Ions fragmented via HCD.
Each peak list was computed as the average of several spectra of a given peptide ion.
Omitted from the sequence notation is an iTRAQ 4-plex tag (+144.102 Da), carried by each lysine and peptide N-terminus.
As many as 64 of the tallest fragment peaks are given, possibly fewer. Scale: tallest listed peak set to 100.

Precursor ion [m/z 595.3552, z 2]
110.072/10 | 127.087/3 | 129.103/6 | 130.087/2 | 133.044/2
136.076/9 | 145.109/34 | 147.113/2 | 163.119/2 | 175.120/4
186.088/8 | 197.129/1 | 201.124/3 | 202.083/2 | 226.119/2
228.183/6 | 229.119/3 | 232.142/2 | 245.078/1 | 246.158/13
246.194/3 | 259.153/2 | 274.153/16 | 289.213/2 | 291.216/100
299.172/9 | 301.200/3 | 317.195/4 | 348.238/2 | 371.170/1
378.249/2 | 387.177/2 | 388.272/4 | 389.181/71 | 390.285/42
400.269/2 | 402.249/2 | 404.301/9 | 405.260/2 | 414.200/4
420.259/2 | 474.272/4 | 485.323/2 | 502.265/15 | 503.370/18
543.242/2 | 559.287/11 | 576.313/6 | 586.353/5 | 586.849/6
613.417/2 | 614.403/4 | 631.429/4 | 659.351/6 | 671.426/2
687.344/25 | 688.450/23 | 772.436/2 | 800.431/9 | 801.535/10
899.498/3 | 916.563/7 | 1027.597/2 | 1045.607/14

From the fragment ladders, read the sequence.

Charge 2+ and m/z 595.3552 put the neutral mass of the precursor at 1188.696 Da.

y ions read from the C-terminal end; the starting point is water plus a proton (19.018):
y1 291.216: +272.198 = K(+144.10)
y2 390.285: +99.069 = V
y3 503.370: +113.085 = L/I
y4 631.429: +128.059 = Q
y5 688.450: +57.021 = G
y6 801.535: +113.085 = L/I
y7 916.563: +115.028 = D
Mass difference, last y ion to MH+: 273.14 = E with the terminal +144.10

b series, N-terminal residue first, counted from a proton (1.007):
b1 274.153: +273.146 = E with the terminal +144.10
b2 389.181: +115.028 = D
b3 502.265: +113.084 = L/I
b4 559.287: +57.022 = G
b5 687.344: +128.057 = Q
b6 800.431: +113.087 = L/I
b7 899.498: +99.067 = V
Step from the last b ion to MH+ less water: 272.19 = K(+144.10)

The match is the peptide EDIGQIVK. Its calculated mass is 1188.696 Da. The ladders do not distinguish L from I.

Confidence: 0.99
Assignments:
  291.22 y1
  390.29 y2
  503.37 y3
  631.43 y4
  688.45 y5
  801.54 y6
  916.56 y7
  274.15 b1
  389.18 b2
  502.27 b3
  559.29 b4
  687.34 b5
  800.43 b6
  899.50 b7
  613.42 y4-18
  614.40 y4-17
  671.43 y5-17
  371.17 b2-18
  246.16 a1
  474.27 a3
  659.35 a5
  772.44 a6
  586.35 precursor-18^2
  586.85 precursor-17^2
  186.09 int(GQ)
  201.12 int(DI-28)
  229.12 int(DI)
  299.17 int(IGQ)
  414.20 int(DIGQ)
  145.11 cleaved tag